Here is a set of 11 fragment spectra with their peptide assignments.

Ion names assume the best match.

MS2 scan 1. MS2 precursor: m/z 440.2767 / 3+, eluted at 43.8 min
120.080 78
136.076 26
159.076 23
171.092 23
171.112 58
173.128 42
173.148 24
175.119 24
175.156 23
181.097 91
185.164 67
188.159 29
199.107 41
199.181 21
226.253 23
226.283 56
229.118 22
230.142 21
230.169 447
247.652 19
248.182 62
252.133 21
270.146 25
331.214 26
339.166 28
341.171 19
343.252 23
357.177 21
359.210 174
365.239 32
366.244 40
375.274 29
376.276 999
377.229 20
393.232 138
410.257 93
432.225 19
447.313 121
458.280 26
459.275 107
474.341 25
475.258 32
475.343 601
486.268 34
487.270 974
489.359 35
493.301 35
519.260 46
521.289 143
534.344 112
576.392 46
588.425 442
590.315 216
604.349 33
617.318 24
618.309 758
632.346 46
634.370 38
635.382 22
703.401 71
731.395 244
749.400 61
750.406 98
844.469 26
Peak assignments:
m/z 376.276: y1
m/z 487.270: b2
m/z 618.309: b3
m/z 475.343: y2
m/z 230.169: tag ion
m/z 588.425: y3
m/z 731.395: b4
m/z 590.315: a3
m/z 359.210: b1
m/z 459.275: a2
m/z 703.401: a4
m/z 844.469: b5
m/z 331.214: a1
ID: [TMT6plex]-EQMILVK[TMT6plex], probability 95%
Formula: C54[13C]8H109N11[15N]2O15S
Explained intensity: 69%
Source protein: Conserved oligomeric Golgi complex subunit 7 (COG7, P83436)

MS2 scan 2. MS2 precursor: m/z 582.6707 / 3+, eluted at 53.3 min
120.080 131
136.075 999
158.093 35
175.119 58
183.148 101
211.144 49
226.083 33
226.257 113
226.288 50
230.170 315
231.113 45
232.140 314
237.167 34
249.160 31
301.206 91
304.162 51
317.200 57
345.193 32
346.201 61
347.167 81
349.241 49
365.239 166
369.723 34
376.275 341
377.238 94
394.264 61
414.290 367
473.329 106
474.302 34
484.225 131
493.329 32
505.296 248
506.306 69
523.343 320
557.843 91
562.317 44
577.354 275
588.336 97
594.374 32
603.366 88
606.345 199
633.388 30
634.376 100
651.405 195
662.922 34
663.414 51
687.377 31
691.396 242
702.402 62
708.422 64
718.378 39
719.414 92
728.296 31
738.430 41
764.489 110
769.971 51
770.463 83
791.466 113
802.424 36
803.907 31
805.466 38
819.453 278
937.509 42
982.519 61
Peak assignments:
m/z 136.075: imm Y
m/z 414.290: b2
m/z 376.275: y1
m/z 523.343: y2
m/z 230.170: tag ion
m/z 819.453: b5
m/z 577.354: b3
m/z 691.396: b4
m/z 651.405: y3
m/z 120.080: imm F
m/z 764.489: y4
m/z 634.376: y3-17
m/z 301.206: b1
m/z 982.519: b6
m/z 802.424: b5-17
m/z 633.388: y3-18
ID: [TMT6plex]-ALYNQYLQFK[TMT6plex], probability 99%
Formula: C78[13C]8H130N16[15N]2O20
Explained intensity: 52%
Source protein: Dystonin (DST, Q03001)

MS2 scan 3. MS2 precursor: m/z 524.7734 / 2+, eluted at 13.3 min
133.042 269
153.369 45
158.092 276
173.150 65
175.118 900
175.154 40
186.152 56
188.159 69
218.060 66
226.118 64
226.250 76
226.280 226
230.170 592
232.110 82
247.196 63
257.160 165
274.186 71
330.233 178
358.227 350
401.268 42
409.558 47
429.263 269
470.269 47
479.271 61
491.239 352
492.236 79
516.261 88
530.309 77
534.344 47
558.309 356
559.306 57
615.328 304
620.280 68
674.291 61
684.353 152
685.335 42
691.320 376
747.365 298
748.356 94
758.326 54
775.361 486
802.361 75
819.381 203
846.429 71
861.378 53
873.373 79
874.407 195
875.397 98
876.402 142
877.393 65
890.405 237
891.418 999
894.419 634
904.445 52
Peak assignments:
m/z 175.118: y1
m/z 230.170: tag ion
m/z 775.361: b5
m/z 691.320: y6
m/z 558.309: b3
m/z 491.239: y4
m/z 358.227: b1
m/z 615.328: b4
m/z 747.365: a5
m/z 158.092: y1-17
m/z 429.263: b2
m/z 133.042: imm C(cam)
m/z 330.233: a1
m/z 257.160: y2-17
m/z 516.261: precursor-17(2+)
m/z 530.309: a3
m/z 274.186: y2
m/z 620.280: y5
m/z 218.060: int. GC[Carbamidomethyl]
m/z 674.291: y6-17
m/z 758.326: b5-17
m/z 401.268: a2
ID: [TMT6plex]-QAEGC[Carbamidomethyl]VR, probability 99%
Formula: C39[13C]4H74N13[15N]O14S
Explained intensity: 57%
Source protein: Sister chromatid cohesion protein PDS5 homolog B (PDS5B, Q9NTI5)

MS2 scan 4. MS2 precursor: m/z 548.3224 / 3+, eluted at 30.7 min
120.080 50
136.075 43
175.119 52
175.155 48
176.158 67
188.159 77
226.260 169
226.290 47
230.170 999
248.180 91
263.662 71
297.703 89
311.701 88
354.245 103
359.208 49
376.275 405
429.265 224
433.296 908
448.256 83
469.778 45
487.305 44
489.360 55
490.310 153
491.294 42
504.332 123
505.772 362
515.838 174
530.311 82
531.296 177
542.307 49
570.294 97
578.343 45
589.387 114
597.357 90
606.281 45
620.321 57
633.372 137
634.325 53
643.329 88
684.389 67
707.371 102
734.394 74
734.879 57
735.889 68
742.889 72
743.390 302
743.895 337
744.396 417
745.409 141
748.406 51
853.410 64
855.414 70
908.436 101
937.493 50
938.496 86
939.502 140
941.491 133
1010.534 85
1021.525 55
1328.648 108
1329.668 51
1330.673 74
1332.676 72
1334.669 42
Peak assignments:
m/z 230.170: tag ion
m/z 376.275: y1
m/z 429.265: b2
m/z 490.310: y2
m/z 941.491: b7
m/z 589.387: y3
m/z 597.357: b4
m/z 448.256: y10(3+)
m/z 684.389: b5
ID: [TMT6plex]-AQPASQEIVNK[TMT6plex], probability 90%
Formula: C66[13C]8H125N17[15N]2O22
Explained intensity: 27%
Source protein: Zinc finger protein 654 (ZNF654, Q8IZM8)

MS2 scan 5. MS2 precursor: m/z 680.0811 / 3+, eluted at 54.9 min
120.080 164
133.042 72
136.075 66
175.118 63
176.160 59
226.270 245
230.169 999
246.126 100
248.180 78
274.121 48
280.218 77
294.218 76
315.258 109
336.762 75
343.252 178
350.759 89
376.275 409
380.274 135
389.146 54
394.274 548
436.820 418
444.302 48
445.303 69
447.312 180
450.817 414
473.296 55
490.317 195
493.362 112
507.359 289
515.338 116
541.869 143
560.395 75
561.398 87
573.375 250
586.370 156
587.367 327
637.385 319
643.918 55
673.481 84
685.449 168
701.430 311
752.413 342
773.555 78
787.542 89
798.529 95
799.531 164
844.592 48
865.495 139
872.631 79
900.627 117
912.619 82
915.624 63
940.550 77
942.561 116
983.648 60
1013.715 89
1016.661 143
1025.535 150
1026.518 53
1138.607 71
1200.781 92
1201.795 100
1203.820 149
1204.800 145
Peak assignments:
m/z 230.169: tag ion
m/z 394.274: b3(2+)
m/z 450.817: b4(2+)
m/z 376.275: y1
m/z 752.413: y4
m/z 637.385: y3
m/z 701.430: b8(2+)
m/z 507.359: b5(2+)
m/z 490.317: y2
m/z 120.080: imm F
m/z 1025.535: y6
m/z 865.495: y5
m/z 900.627: b4
m/z 246.126: int. LC[Carbamidomethyl]-28
m/z 787.542: b3
m/z 350.759: b2(2+)
m/z 1013.715: b5
m/z 872.631: a4
m/z 294.218: b1(2+)
m/z 133.042: imm C(cam)
m/z 1138.607: y7
m/z 473.296: y2-17
m/z 643.918: b7(2+)
m/z 389.146: int. C[Carbamidomethyl]ID
m/z 274.121: int. LC[Carbamidomethyl]
ID: [TMT6plex]-K[TMT6plex]LSLLC[Carbamidomethyl]IDFNK[TMT6plex], probability 99%
Formula: C85[13C]12H163N18[15N]3O23S
Explained intensity: 52%
Source protein: Thimet oligopeptidase (THOP1, P52888)

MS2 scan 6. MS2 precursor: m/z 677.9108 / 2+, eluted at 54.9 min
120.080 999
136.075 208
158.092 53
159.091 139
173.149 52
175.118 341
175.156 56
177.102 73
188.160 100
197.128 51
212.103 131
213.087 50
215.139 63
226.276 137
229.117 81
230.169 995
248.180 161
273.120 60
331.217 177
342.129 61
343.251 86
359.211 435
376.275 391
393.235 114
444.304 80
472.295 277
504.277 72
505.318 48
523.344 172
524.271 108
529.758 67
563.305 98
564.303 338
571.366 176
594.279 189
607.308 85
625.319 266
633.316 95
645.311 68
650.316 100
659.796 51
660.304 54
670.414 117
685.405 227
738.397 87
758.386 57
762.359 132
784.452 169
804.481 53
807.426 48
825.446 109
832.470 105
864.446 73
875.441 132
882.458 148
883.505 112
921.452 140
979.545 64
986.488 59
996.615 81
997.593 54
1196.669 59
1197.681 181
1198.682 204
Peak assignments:
m/z 120.080: imm F
m/z 230.169: tag ion
m/z 359.211: b1
m/z 376.275: y1
m/z 472.295: b2
m/z 685.405: b4
m/z 331.217: a1
m/z 571.366: b3
m/z 523.344: y2
m/z 784.452: y4
m/z 670.414: y3
m/z 832.470: b5
m/z 996.615: y6
m/z 444.304: a2
m/z 979.545: b6
m/z 804.481: a5
ID: [TMT6plex]-ELVNFFK[TMT6plex], probability 99%
Formula: C60[13C]8H105N11[15N]2O15
Explained intensity: 46%
Source protein: Serine/threonine-protein phosphatase 4 regulatory subunit 3B (PPP4R3B, Q5MIZ7)

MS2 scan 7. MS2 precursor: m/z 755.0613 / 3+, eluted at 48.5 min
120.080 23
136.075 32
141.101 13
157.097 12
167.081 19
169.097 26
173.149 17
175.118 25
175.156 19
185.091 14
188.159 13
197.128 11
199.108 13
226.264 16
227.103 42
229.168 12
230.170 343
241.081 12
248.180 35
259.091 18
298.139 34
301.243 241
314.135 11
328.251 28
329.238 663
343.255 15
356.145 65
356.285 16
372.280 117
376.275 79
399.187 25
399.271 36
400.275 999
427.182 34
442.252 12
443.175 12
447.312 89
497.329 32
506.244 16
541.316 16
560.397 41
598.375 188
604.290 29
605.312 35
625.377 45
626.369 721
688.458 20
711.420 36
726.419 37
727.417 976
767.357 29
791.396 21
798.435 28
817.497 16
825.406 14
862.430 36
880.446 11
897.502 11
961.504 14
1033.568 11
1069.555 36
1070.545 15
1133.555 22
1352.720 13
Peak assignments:
m/z 230.170: tag ion
m/z 447.312: y2
m/z 376.275: y1
m/z 560.397: y3
m/z 862.430: b5
m/z 1069.555: b8-64
m/z 605.312: b3
m/z 798.435: b5-64
m/z 1133.555: b8
m/z 791.396: b4
m/z 688.458: y4
m/z 541.316: b3-64
m/z 506.244: b2
m/z 817.497: y5
m/z 961.504: b6
m/z 442.252: b2-64
m/z 1033.568: y7
m/z 897.502: b6-64
ID: [TMT6plex]-M[Oxidation]EVWAVGDPSEEQLAK[TMT6plex], probability 90%
Formula: C94[13C]8H161N21[15N]2O32S
Explained intensity: 15%
Source protein: MTOR-associated protein MEAK7 (MEAK7, Q6P9B6)

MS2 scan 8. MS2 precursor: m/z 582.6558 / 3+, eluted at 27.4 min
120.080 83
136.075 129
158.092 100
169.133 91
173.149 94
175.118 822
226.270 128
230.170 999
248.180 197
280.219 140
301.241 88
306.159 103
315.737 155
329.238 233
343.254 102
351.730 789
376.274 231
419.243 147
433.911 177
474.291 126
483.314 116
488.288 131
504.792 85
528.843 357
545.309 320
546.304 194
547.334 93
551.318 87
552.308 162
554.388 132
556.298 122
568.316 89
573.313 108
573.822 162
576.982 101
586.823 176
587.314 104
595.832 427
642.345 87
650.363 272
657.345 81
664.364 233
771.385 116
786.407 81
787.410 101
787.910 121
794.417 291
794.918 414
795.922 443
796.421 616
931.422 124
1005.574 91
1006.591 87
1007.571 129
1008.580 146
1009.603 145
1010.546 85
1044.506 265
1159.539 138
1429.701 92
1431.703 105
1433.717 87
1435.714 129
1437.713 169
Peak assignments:
m/z 230.170: tag ion
m/z 175.118: y1
m/z 351.730: b2(2+)
m/z 595.832: b6(2+)
m/z 545.309: b5(2+)
m/z 1044.506: y8
m/z 664.364: b7(2+)
m/z 586.823: b6-18(2+)
m/z 419.243: y3
m/z 1159.539: y9
m/z 488.288: b4(2+)
m/z 931.422: y7
m/z 556.298: y4
m/z 771.385: y6
m/z 587.314: b6-17(2+)
m/z 306.159: y2
m/z 576.982: precursor-17(3+)
m/z 158.092: y1-17
m/z 657.345: y5
ID: [TMT6plex]-K[TMT6plex]DLC[Carbamidomethyl]NTHLMR, probability 99%
Formula: C68[13C]8H130N20[15N]2O20S2
Explained intensity: 42%
Source protein: DNA-dependent protein kinase catalytic subunit (PRKDC, P78527)

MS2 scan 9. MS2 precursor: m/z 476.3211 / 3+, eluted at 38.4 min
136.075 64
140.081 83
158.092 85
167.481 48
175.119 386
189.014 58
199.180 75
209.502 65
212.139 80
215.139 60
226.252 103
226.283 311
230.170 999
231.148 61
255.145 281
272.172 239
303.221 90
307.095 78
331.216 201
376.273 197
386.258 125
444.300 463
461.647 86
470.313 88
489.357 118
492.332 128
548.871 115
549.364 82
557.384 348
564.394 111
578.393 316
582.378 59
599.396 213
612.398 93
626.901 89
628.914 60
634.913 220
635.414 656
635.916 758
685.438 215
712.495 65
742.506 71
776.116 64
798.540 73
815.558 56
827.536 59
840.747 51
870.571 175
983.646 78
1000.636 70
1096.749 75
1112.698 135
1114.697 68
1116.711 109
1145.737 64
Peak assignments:
m/z 230.170: tag ion
m/z 444.300: b2
m/z 175.119: y1
m/z 557.384: b3
m/z 578.393: b6(2+)
m/z 255.145: y2-17
m/z 272.172: y2
m/z 685.438: b4
m/z 331.216: b1
m/z 870.571: y5
m/z 492.332: y6(2+)
m/z 548.871: y7(2+)
m/z 612.398: y3-17
m/z 303.221: a1
m/z 470.313: precursor-18(3+)
m/z 158.092: y1-17
m/z 983.646: y6
m/z 1096.749: y7
m/z 798.540: b5
m/z 742.506: y4
ID: [TMT6plex]-TIIQLK[TMT6plex]PR, probability 99%
Formula: C60[13C]8H121N15[15N]2O15
Explained intensity: 50%
Source protein: Dystonin (DST, Q03001)

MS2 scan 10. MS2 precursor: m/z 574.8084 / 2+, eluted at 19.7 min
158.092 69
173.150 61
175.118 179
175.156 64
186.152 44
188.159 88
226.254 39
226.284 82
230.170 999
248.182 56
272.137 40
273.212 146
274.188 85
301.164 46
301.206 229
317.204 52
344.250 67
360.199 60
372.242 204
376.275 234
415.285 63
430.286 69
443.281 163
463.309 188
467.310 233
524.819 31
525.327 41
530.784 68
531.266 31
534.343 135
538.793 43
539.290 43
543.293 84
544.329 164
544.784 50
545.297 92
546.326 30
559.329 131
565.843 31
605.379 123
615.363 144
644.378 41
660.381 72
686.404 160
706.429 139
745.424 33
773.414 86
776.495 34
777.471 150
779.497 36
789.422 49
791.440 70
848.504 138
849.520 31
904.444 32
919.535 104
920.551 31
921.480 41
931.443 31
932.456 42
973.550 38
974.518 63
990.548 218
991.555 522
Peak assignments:
m/z 230.170: tag ion
m/z 175.118: y1
m/z 559.329: b3
m/z 158.092: y1-17
m/z 430.286: b2
m/z 360.199: y3
m/z 789.422: b5
ID: [TMT6plex]-ISEETNAR, probability 85%
Formula: C44[13C]4H82N13[15N]O18
Explained intensity: 22%
Source protein: Structural maintenance of chromosomes protein 6 (SMC6, Q96SB8)

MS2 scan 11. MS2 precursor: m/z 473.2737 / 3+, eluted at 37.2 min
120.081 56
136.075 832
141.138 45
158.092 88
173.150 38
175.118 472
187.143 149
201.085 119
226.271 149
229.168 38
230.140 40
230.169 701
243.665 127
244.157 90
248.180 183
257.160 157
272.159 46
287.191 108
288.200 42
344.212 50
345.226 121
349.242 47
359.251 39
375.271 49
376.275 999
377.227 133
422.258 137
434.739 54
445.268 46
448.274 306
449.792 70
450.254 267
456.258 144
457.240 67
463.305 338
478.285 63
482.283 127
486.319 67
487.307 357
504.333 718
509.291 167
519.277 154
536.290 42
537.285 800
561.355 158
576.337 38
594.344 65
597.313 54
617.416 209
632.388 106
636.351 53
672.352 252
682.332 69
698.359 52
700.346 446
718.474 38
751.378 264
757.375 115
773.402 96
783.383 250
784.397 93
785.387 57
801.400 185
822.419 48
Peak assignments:
m/z 376.275: y1
m/z 136.075: imm Y
m/z 537.285: b3
m/z 504.333: y2
m/z 230.169: tag ion
m/z 700.346: b4
m/z 487.307: y2-17
m/z 450.254: b2
m/z 672.352: a4
m/z 783.383: b5-18
m/z 617.416: y3
m/z 801.400: b5
m/z 509.291: a3
m/z 519.277: b3-18
m/z 422.258: a2
m/z 287.191: b1
m/z 773.402: a5
m/z 244.157: y2-17(2+)
m/z 682.332: b4-18
m/z 486.319: y2-18
m/z 359.251: y1-17
ID: [TMT6plex]-GYSYTLQK[TMT6plex], probability 99%
Formula: C60[13C]8H106N12[15N]2O18
Explained intensity: 60%
Source protein: Periplakin (PPL, O60437)

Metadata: The sample was prepared from Homo sapiens. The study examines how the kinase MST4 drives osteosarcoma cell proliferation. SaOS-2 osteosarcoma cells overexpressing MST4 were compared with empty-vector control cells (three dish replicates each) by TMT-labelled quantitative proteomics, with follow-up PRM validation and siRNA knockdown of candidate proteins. Sample conditions: strain: SaOS-2; material: osteosarcoma cells; tmt mix: MST4 overexpression and empty vector control, three replicates each. The protease used was trypsin. The instrument in this experiment was Orbitrap Fusion; ions were fragmented by HCD.